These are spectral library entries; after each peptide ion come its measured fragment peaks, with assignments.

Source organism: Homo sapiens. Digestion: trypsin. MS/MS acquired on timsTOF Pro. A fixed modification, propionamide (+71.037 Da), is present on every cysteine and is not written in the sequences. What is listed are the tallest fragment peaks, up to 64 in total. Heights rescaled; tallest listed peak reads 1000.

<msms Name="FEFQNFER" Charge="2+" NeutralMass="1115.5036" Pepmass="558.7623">
<data>
  <pt moz="249.125" intensity="209" ann="a2"/>
  <pt moz="266.156" intensity="51"/>
  <pt moz="276.135" intensity="96" ann="int FQ"/>
  <pt moz="277.121" intensity="168" ann="b2"/>
  <pt moz="286.148" intensity="46" ann="y2-H2O"/>
  <pt moz="308.160" intensity="82"/>
  <pt moz="312.192" intensity="27"/>
  <pt moz="328.131" intensity="29"/>
  <pt moz="331.236" intensity="49"/>
  <pt moz="332.161" intensity="50"/>
  <pt moz="339.203" intensity="90"/>
  <pt moz="342.242" intensity="33"/>
  <pt moz="390.173" intensity="26"/>
  <pt moz="403.682" intensity="35"/>
  <pt moz="410.239" intensity="39"/>
  <pt moz="411.242" intensity="49"/>
  <pt moz="412.196" intensity="78" ann="y6-NH3++"/>
  <pt moz="415.195" intensity="32"/>
  <pt moz="420.711" intensity="67" ann="y6++"/>
  <pt moz="424.187" intensity="51" ann="b3"/>
  <pt moz="432.219" intensity="33"/>
  <pt moz="434.203" intensity="81" ann="y3-NH3"/>
  <pt moz="444.198" intensity="29"/>
  <pt moz="451.233" intensity="185" ann="y3"/>
  <pt moz="456.187" intensity="34"/>
  <pt moz="459.297" intensity="27"/>
  <pt moz="471.343" intensity="27"/>
  <pt moz="502.280" intensity="27"/>
  <pt moz="548.252" intensity="68" ann="y4-NH3"/>
  <pt moz="549.246" intensity="82"/>
  <pt moz="556.347" intensity="324"/>
  <pt moz="565.275" intensity="618" ann="y4"/>
  <pt moz="576.243" intensity="78"/>
  <pt moz="579.289" intensity="199"/>
  <pt moz="588.170" intensity="36"/>
  <pt moz="617.293" intensity="42"/>
  <pt moz="659.277" intensity="76"/>
  <pt moz="666.299" intensity="63" ann="b5"/>
  <pt moz="669.433" intensity="76"/>
  <pt moz="675.326" intensity="107" ann="y5-H2O"/>
  <pt moz="676.307" intensity="309" ann="y5-NH3"/>
  <pt moz="677.295" intensity="55"/>
  <pt moz="692.373" intensity="101"/>
  <pt moz="693.335" intensity="624" ann="y5"/>
  <pt moz="695.318" intensity="34"/>
  <pt moz="695.348" intensity="67"/>
  <pt moz="699.325" intensity="43"/>
  <pt moz="704.300" intensity="56"/>
  <pt moz="704.319" intensity="29"/>
  <pt moz="788.474" intensity="31"/>
  <pt moz="793.395" intensity="31"/>
  <pt moz="793.420" intensity="313"/>
  <pt moz="805.355" intensity="60"/>
  <pt moz="823.378" intensity="78" ann="y6-NH3"/>
  <pt moz="840.400" intensity="1000" ann="y6"/>
  <pt moz="851.372" intensity="50"/>
  <pt moz="906.504" intensity="67"/>
  <pt moz="947.512" intensity="92"/>
  <pt moz="948.530" intensity="39"/>
  <pt moz="951.435" intensity="144" ann="y7-H2O"/>
  <pt moz="960.463" intensity="45"/>
  <pt moz="969.442" intensity="333" ann="y7"/>
  <pt moz="1004.554" intensity="35"/>
  <pt moz="1018.557" intensity="64"/>
</data>
</msms>
Conf.: 99%

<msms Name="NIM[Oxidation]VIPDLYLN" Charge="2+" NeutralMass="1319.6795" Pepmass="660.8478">
<data>
  <pt moz="246.147" intensity="159" ann="y2"/>
  <pt moz="302.135" intensity="103"/>
  <pt moz="326.172" intensity="378" ann="int IPD"/>
  <pt moz="355.200" intensity="93"/>
  <pt moz="360.195" intensity="175" ann="int IM[Oxidation]V"/>
  <pt moz="375.171" intensity="677" ann="b3"/>
  <pt moz="383.194" intensity="181"/>
  <pt moz="409.215" intensity="119" ann="y3"/>
  <pt moz="419.191" intensity="90"/>
  <pt moz="431.178" intensity="185"/>
  <pt moz="443.231" intensity="81"/>
  <pt moz="446.240" intensity="122"/>
  <pt moz="461.240" intensity="182"/>
  <pt moz="474.238" intensity="1000" ann="b4"/>
  <pt moz="489.237" intensity="259" ann="int PDLY"/>
  <pt moz="490.231" intensity="289"/>
  <pt moz="510.293" intensity="89"/>
  <pt moz="523.325" intensity="99" ann="b5-CH4SO"/>
  <pt moz="530.269" intensity="82"/>
  <pt moz="548.305" intensity="128"/>
  <pt moz="553.297" intensity="150"/>
  <pt moz="553.374" intensity="134"/>
  <pt moz="559.326" intensity="194" ann="a5"/>
  <pt moz="570.293" intensity="106" ann="b5-NH3"/>
  <pt moz="574.323" intensity="178"/>
  <pt moz="587.324" intensity="812" ann="b5"/>
  <pt moz="602.318" intensity="191" ann="int PDLYL"/>
  <pt moz="603.277" intensity="138"/>
  <pt moz="603.316" intensity="320"/>
  <pt moz="605.320" intensity="215"/>
  <pt moz="610.393" intensity="191"/>
  <pt moz="616.656" intensity="86"/>
  <pt moz="637.292" intensity="140"/>
  <pt moz="654.683" intensity="81"/>
  <pt moz="655.018" intensity="95"/>
  <pt moz="674.349" intensity="564"/>
  <pt moz="681.430" intensity="228"/>
  <pt moz="700.334" intensity="119"/>
  <pt moz="716.362" intensity="187" ann="y6-H2O"/>
  <pt moz="717.358" intensity="232" ann="y6-NH3"/>
  <pt moz="726.380" intensity="238"/>
  <pt moz="734.375" intensity="448" ann="y6"/>
  <pt moz="750.386" intensity="190"/>
  <pt moz="761.896" intensity="445"/>
  <pt moz="773.415" intensity="562"/>
  <pt moz="794.508" intensity="194"/>
  <pt moz="799.403" intensity="362" ann="b7"/>
  <pt moz="826.420" intensity="216"/>
  <pt moz="826.919" intensity="320"/>
  <pt moz="867.384" intensity="125"/>
  <pt moz="868.441" intensity="106"/>
  <pt moz="876.943" intensity="990"/>
  <pt moz="886.495" intensity="536"/>
  <pt moz="912.483" intensity="692" ann="b8"/>
  <pt moz="914.481" intensity="138"/>
  <pt moz="933.487" intensity="204"/>
  <pt moz="941.577" intensity="131"/>
  <pt moz="962.469" intensity="111"/>
  <pt moz="980.464" intensity="113"/>
  <pt moz="1023.555" intensity="229"/>
  <pt moz="1075.545" intensity="308" ann="b9"/>
  <pt moz="1079.543" intensity="86"/>
  <pt moz="1094.587" intensity="117"/>
  <pt moz="1209.628" intensity="185"/>
</data>
</msms>
Conf.: 99%

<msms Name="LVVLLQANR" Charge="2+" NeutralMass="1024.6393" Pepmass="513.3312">
<data>
  <pt moz="213.163" intensity="76" ann="b2"/>
  <pt moz="267.211" intensity="27"/>
  <pt moz="272.131" intensity="39" ann="y2-NH3"/>
  <pt moz="287.139" intensity="28"/>
  <pt moz="290.152" intensity="27"/>
  <pt moz="312.229" intensity="88" ann="b3"/>
  <pt moz="313.190" intensity="32" ann="int LQA"/>
  <pt moz="343.231" intensity="52"/>
  <pt moz="344.122" intensity="30"/>
  <pt moz="344.176" intensity="28"/>
  <pt moz="355.237" intensity="58" ann="int LLQ"/>
  <pt moz="360.202" intensity="91" ann="y3"/>
  <pt moz="373.173" intensity="27"/>
  <pt moz="380.159" intensity="38"/>
  <pt moz="392.146" intensity="80"/>
  <pt moz="392.207" intensity="28"/>
  <pt moz="407.233" intensity="28"/>
  <pt moz="420.171" intensity="34"/>
  <pt moz="424.269" intensity="27"/>
  <pt moz="425.314" intensity="35" ann="b4"/>
  <pt moz="427.181" intensity="28"/>
  <pt moz="428.216" intensity="68"/>
  <pt moz="432.284" intensity="28"/>
  <pt moz="439.184" intensity="42"/>
  <pt moz="454.203" intensity="34"/>
  <pt moz="454.221" intensity="41"/>
  <pt moz="454.730" intensity="69"/>
  <pt moz="463.734" intensity="43"/>
  <pt moz="471.230" intensity="37" ann="y4-NH3"/>
  <pt moz="474.730" intensity="66"/>
  <pt moz="487.216" intensity="31"/>
  <pt moz="488.260" intensity="352" ann="y4"/>
  <pt moz="495.736" intensity="42"/>
  <pt moz="505.231" intensity="54"/>
  <pt moz="506.303" intensity="40"/>
  <pt moz="508.237" intensity="37"/>
  <pt moz="518.294" intensity="49"/>
  <pt moz="538.396" intensity="33" ann="b5"/>
  <pt moz="570.296" intensity="79"/>
  <pt moz="574.253" intensity="50"/>
  <pt moz="582.287" intensity="39"/>
  <pt moz="584.321" intensity="47" ann="y5-NH3"/>
  <pt moz="588.270" intensity="30"/>
  <pt moz="601.342" intensity="987" ann="y5"/>
  <pt moz="602.247" intensity="99"/>
  <pt moz="633.326" intensity="158"/>
  <pt moz="669.329" intensity="27"/>
  <pt moz="696.419" intensity="27"/>
  <pt moz="697.321" intensity="176"/>
  <pt moz="697.398" intensity="32" ann="y6-NH3"/>
  <pt moz="714.424" intensity="778" ann="y6"/>
  <pt moz="715.325" intensity="53"/>
  <pt moz="716.363" intensity="35"/>
  <pt moz="722.374" intensity="66"/>
  <pt moz="732.368" intensity="34"/>
  <pt moz="734.371" intensity="388"/>
  <pt moz="744.364" intensity="32"/>
  <pt moz="796.474" intensity="30" ann="y7-NH3"/>
  <pt moz="798.367" intensity="440"/>
  <pt moz="800.367" intensity="32"/>
  <pt moz="808.356" intensity="28"/>
  <pt moz="813.494" intensity="1000" ann="y7"/>
  <pt moz="814.525" intensity="36"/>
  <pt moz="912.557" intensity="128" ann="y8"/>
</data>
</msms>
Conf.: 99%